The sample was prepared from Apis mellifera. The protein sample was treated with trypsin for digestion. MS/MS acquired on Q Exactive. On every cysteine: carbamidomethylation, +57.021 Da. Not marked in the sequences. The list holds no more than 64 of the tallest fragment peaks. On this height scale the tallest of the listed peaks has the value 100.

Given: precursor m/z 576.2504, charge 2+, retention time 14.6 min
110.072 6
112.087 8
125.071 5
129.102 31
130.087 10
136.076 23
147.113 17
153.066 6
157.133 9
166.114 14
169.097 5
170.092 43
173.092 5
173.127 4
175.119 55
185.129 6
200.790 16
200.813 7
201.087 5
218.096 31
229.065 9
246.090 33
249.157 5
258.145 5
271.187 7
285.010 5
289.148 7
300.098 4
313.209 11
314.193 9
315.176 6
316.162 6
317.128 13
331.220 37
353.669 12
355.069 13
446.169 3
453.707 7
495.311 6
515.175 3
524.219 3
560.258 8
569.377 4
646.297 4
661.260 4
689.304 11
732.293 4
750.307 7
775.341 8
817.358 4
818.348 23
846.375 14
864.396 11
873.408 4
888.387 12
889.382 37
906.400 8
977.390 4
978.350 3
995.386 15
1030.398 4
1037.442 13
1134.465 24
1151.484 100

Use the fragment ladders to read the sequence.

Since the precursor at m/z 576.2504 has charge 2+, its neutral mass is 1150.486 Da.

Reading from the C-terminal end, the y series starts at water plus a proton (19.018):
y1 175.119: +156.101 = R
y2 331.220: +156.101 = R
y? 906.400: +575.180 = a gap of unknown composition
y? 1037.442: +131.042 = M
End of the y ladder to MH+: 114.05 = N

Beginning at a proton (1.007), read the b ions from the N-terminus:
b2 246.090: +245.083 = perhaps M + N (order unknown)
b3 317.128: +71.038 = A
b4 446.169: +129.041 = E
b? 977.390: +531.221 = a gap of unknown composition
Difference between MH+ less water and the last b ion: 156.09 = R

Joining the ladders at b 446.169 and y 331.220: 375.11 = a gap of unknown composition

Putting the steps together: NMAE(375.11 Da)RR. This is not a full sequence.

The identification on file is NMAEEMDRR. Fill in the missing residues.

375.11 = EMD (calculated 375.110)
The whole peptide comes to 1150.486 Da, against 1150.486 measured.

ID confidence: 99%
Peak annotations:
- R-NH3 immonium, 112.087
- internal AE-CO, 173.092
- y1, 175.119
- internal AE, 201.087
- a2, 218.096
- b2-NH3, 229.065
- b2, 246.090
- y4++, 289.148
- b3-NH3, 300.098
- y2-H2O, 313.209
- y2-NH3, 314.193
- b3, 317.128
- y2, 331.220
- y5++, 353.669
- b4, 446.169
- y7++, 453.707
- y4-NH3, 560.258
- y5-NH3, 689.304
- y6-H2O, 817.358
- y6-NH3, 818.348
- y7-NH3, 889.382
- y7, 906.400
- b8, 977.390
- y8, 1037.442